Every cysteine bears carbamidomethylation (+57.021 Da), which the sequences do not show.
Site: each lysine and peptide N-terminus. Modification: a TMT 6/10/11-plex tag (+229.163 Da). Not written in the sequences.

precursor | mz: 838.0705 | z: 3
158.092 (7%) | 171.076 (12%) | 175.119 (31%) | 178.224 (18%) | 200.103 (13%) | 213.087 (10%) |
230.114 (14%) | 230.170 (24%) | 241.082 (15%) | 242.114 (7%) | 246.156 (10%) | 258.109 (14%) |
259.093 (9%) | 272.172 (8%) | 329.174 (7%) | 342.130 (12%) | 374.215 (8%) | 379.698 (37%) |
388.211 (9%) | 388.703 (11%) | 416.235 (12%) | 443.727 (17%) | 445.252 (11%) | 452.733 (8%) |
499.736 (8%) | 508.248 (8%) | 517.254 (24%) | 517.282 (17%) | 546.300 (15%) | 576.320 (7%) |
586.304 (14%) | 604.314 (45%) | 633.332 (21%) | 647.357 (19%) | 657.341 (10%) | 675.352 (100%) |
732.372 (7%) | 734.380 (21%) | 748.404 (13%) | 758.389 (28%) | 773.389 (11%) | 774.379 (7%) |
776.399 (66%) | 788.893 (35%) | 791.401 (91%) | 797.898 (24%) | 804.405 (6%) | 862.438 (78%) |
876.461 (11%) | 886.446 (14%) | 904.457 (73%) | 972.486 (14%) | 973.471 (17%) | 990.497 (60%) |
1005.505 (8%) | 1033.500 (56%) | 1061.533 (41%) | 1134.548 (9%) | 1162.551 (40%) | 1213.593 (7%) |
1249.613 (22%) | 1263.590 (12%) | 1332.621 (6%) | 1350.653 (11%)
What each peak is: 175.119 is y1, 246.156 is y2, 374.215 is y3, 445.252 is y4, 546.300 is y5, 633.332 is y6, 734.380 is y7, 791.401 is y8, 862.438 is y9, 990.497 is y10, 1061.533 is y11, 1249.613 is y13, 1350.653 is y14, 416.235 is b2, 517.282 is b3, 604.314 is b4, 675.352 is b5, 776.399 is b6, 904.457 is b7, 1033.500 is b8, 1162.551 is b9, 1263.590 is b10, 158.092 is y1-NH3, 773.389 is y8-H2O, 774.379 is y8-NH3, 972.486 is y10-H2O, 973.471 is y10-NH3, 586.304 is b4-H2O, 657.341 is b5-H2O, 758.389 is b6-H2O, 886.446 is b7-H2O, 1332.621 is b11-H2O, 576.320 is a4, 647.357 is a5, 748.404 is a6, 876.461 is a7, 1005.505 is a8, 1134.548 is a9, 200.103 is int. AQ, 230.114 is int. TQ, 241.082 is int. EE-H2O, 258.109 is int. QE, 259.093 is int. EE, 230.170 is intact tag
Top hit: GETSATQEETSTAQAGTSTAQAR
Certainty: almost certain
Formula: C96[13C]4H167N30[15N]O44
Theoretical neutral mass: 2511.1888 Da
Precursor mass error: +0.4 ppm
Backbone bonds with an ion: 20 of 22
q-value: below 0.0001
Order taken from the database: G1-E2, S11-T12

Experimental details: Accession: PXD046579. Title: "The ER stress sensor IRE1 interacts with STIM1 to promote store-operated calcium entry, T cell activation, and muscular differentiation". Sample source (organism): Mus musculus. Sample details: strain: mouse embryonic fibroblasts; material: cells; medium: 25 mM glucose medium; extract: Fe-NTA phosphopeptide enrichment; mixed genotypes: IRE1 knockout and IRE1 knockout with IRE1-HA re-expression. The peptides result from digestion with trypsin. The mass spectrometer used was Orbitrap Fusion Lumos, with HCD as the fragmentation method.